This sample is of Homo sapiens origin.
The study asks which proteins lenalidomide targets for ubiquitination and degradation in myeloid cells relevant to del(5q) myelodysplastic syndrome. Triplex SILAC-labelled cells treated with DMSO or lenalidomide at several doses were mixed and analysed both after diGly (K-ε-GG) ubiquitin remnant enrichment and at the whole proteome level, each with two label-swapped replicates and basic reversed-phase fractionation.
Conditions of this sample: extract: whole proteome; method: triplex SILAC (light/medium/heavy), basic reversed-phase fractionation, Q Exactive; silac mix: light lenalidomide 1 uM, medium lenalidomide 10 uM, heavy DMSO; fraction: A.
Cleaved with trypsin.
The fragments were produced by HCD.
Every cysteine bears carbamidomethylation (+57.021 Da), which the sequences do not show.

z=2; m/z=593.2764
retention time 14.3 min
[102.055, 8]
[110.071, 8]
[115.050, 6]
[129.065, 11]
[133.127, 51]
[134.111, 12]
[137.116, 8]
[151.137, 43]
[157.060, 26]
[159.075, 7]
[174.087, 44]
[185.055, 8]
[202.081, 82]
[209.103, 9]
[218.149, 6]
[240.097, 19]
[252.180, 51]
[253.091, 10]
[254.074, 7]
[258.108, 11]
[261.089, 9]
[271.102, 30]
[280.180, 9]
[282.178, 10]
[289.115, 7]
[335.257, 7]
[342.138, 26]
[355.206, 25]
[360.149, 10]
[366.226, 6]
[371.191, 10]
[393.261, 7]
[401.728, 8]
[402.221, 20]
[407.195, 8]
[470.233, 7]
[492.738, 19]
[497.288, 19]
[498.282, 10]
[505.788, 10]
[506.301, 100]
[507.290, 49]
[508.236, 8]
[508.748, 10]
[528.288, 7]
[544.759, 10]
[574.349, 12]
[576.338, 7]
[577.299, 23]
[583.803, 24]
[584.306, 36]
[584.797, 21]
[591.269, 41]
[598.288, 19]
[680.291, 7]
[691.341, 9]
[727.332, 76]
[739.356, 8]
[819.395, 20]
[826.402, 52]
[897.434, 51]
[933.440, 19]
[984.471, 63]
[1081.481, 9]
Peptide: NSSAVEQDHAK - 99%
PTMs: none | Elemental formula: C47H76N16O20 | Calculated monoisotopic mass: 1184.5422 Da | Intensity explained: 40% | Protein: CDKN2A-interacting protein (CDKN2AIP, Q9NXV6) | Protein positions: 150-160 | Organism: Homo sapiens | Order taken from the database: N1-S2, A10-K11
Fragment assignments:
202.081,b2
727.332,y6
984.471,y9
826.402,y7
897.434,y8
174.087,a2
271.102,b3-H2O
342.138,b4-H2O
355.206,y3
598.288,y5
492.738,y9^2
360.149,b4
185.055,b2-NH3
102.055,Imm-E
110.071,Imm-H
470.233,y4
289.115,b3
218.149,y2